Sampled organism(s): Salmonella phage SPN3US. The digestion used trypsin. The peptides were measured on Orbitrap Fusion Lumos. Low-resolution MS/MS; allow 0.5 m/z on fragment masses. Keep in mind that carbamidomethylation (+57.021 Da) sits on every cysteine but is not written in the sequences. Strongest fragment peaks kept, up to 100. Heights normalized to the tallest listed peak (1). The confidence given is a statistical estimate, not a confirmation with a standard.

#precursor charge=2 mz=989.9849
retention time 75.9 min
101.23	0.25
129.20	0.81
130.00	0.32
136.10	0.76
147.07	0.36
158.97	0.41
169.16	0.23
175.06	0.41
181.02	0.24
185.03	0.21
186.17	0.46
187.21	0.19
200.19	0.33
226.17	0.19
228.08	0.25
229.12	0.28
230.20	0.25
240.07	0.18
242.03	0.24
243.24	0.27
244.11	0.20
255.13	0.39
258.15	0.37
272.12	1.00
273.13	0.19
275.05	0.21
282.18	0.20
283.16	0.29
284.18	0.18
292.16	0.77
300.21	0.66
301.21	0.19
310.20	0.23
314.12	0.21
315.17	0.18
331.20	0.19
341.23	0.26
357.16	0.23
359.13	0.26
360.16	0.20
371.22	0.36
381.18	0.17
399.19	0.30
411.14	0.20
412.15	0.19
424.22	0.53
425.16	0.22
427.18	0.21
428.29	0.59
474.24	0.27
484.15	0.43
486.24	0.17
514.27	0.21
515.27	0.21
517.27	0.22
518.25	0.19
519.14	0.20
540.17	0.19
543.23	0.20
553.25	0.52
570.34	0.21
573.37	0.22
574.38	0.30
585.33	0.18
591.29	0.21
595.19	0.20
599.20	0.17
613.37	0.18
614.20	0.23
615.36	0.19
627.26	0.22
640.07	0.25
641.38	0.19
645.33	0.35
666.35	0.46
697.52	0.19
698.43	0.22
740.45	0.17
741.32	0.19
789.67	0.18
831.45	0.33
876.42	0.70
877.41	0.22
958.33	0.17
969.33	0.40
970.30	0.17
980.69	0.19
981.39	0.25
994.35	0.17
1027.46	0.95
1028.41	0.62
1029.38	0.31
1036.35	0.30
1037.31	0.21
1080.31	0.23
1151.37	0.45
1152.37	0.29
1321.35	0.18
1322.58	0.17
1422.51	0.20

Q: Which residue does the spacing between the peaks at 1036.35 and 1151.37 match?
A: With a residue mass of 115.03, aspartate (D) matches the gap of 115.02.

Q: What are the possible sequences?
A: WLQETGIDCPLIEGGYK
Reliability: very high, 99%
Could also be: none

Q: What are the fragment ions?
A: 147.07 [y1], 310.20 [y2], 424.22 [y4], 553.25 [y5], 666.35 [y6], 876.42 [y8], 1036.35 [y9], 1151.37 [y10], 300.21 [b2], 428.29 [b3], 129.20 [y1-18], 292.16 [y2-18], 282.18 [b2-18], 411.14 [b3-17], 540.17 [b4-17], 641.38 [b5-17], 272.12 [a2], 136.10 [imm. Y], 877.41 [y8+i], 1037.31 [y9+i], 1152.37 [y10+i]

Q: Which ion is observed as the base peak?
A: The ion observed at m/z 272.12 is a2. It represents the first 2 residues (WL), charge 1+, minus CO.